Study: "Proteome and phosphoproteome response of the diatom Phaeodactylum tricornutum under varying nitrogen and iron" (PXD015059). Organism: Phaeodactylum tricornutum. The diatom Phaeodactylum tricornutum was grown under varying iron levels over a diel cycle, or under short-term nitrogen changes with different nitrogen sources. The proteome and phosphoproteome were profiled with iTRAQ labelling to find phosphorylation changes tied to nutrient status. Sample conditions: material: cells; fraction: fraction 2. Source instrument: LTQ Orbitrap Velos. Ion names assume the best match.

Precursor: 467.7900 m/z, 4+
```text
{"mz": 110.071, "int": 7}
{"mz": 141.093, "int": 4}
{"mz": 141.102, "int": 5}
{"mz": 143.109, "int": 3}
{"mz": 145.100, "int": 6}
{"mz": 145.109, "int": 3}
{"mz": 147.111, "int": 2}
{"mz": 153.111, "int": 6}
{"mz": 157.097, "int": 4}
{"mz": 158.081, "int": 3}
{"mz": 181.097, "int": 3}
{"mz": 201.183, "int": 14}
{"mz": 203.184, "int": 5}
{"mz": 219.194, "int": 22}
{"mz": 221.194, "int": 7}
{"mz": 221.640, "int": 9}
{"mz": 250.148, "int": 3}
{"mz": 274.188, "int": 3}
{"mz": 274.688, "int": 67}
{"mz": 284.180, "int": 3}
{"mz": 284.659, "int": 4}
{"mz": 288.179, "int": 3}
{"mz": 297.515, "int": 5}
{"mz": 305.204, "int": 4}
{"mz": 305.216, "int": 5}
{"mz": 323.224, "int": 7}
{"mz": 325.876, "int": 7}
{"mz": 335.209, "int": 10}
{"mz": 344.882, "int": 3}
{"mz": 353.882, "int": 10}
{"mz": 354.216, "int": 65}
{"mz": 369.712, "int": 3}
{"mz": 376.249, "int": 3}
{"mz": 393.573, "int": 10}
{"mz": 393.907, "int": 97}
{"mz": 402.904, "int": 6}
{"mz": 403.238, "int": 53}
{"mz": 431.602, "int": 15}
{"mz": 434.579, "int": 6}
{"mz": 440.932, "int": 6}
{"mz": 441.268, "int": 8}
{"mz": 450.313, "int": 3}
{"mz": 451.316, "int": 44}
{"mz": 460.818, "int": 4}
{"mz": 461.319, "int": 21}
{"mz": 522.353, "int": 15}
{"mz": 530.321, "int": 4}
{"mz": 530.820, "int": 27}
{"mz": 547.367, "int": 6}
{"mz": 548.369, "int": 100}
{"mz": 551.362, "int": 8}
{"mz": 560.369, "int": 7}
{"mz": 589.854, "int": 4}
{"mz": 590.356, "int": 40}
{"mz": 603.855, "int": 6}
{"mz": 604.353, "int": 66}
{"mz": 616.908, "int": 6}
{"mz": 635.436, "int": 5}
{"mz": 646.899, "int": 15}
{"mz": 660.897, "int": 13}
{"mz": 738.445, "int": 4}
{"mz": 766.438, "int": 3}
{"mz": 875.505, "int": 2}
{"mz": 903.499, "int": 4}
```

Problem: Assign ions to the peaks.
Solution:
274.688: y2++
305.216: tag ion
451.316: y1
548.369: y2

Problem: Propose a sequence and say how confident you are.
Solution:
  [iTRAQ8plex]-Y[Phospho]NK[iTRAQ8plex]IIPK[iTRAQ8plex] (confidence 90%)

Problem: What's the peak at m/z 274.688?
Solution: At m/z 274.688 the ion is y2++, which denotes the last 2 residues (PK), charge 2+.

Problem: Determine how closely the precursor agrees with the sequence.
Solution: Against the calculated m/z of 467.7848, the error is +11.1 ppm.

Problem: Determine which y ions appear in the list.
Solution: y1 and y2.